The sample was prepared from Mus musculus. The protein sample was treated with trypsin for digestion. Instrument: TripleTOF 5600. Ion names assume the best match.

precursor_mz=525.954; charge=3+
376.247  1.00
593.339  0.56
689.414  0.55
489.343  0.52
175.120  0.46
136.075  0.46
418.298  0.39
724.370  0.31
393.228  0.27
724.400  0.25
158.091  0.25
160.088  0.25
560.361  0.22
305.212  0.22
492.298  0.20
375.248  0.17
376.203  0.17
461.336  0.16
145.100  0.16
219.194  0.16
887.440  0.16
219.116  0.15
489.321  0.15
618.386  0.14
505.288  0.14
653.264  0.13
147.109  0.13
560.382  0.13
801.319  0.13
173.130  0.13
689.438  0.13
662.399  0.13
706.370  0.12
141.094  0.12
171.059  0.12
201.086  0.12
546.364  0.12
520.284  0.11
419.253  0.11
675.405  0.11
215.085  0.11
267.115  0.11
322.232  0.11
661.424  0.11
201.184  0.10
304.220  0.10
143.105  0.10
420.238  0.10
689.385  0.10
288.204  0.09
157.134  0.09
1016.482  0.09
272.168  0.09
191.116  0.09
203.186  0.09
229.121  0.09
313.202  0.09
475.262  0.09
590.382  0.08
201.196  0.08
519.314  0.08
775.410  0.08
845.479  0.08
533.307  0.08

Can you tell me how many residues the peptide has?
Peptide length = 11 residues.

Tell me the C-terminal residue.
Residue: arginine (R).

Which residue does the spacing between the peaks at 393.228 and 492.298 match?
The match is valine (V): gap 99.070, residue mass 99.068.

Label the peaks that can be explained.
* 175.120 = y1+
* 393.228 = y3+
* 492.298 = y4+
* 593.339 = y5+
* 724.370 = y6+
* 887.440 = y7+
* 1016.482 = y8+
* 376.247 = b1+
* 489.343 = b2+
* 560.361 = b3+
* 689.414 = b4+
* 158.091 = y1-NH3+
* 376.203 = y3-NH3+
* 475.262 = y4-NH3+
* 706.370 = y6-H2O+
* 461.336 = a2+
* 520.284 = prec-NH3+++
* 201.086 = int(AE)
* 136.075 = imm. Y
* 305.212 = cleaved tag

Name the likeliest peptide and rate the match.
(+304.21)-ALAEYMTVFAR
P(correct): 0.99
Close rivals: none

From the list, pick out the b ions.
b1, b2, b3 and b4.

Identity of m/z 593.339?
The peak at m/z 593.339 belongs to y5+, i.e. the last 5 residues (TVFAR), charge 1+.